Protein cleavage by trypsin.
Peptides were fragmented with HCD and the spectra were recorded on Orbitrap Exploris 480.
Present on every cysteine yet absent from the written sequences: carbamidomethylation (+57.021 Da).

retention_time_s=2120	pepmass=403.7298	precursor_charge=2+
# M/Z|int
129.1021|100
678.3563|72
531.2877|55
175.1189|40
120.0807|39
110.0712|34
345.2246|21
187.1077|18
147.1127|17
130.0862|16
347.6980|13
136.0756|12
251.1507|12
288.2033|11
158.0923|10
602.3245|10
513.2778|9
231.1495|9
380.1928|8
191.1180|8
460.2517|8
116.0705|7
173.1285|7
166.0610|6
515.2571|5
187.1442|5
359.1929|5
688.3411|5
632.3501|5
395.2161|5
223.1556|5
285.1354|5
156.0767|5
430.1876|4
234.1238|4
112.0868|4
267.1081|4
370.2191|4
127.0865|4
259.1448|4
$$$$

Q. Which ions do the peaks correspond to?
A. y1 175.1189 | y3 345.2246 | y4 460.2517 | y5 531.2877 | y6 678.3563 | y1-NH3 158.0923 | y5-H2O 513.2778 | b2-NH3 259.1448 | b5-H2O 515.2571 | parent-NH3²⁺ 395.2161 | imm. R-NH3 112.0868 | imm. F 120.0807

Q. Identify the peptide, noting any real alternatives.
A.
#1 KFADAVR (near certain)

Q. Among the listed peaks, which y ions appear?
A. y1, y3, y4, y5 and y6.

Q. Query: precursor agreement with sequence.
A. Error in ppm: +0.5 (calculated m/z 403.7296).